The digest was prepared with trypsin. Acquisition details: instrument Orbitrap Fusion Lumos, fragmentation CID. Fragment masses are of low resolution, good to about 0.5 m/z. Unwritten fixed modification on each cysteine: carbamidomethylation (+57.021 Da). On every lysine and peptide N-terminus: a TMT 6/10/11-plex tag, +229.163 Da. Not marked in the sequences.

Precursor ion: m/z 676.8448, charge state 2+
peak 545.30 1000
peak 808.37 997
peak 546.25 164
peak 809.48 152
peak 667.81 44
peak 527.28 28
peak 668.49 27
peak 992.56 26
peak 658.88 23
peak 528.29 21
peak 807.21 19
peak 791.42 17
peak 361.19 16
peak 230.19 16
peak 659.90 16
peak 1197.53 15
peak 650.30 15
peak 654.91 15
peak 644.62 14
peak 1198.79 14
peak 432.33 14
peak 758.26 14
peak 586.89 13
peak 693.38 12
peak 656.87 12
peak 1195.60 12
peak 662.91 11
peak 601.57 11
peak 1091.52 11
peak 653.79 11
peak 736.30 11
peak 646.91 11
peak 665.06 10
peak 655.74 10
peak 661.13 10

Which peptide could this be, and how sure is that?
MANFDPSVSR (0.99)

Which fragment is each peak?
y5 545.30; b3 546.25; b5 808.37; b8 1091.52; y5-H2O 527.28; parent-H2O²⁺ 667.81; b5+i 809.48

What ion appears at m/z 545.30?
The peak at m/z 545.30 is y5: the last 5 residues (PSVSR), charge 1+.

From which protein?
Plexin domain-containing protein 2 (PLXDC2, Q6UX71), residues 203 to 212.

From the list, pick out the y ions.
y5.

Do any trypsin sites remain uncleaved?
The peptide contains none.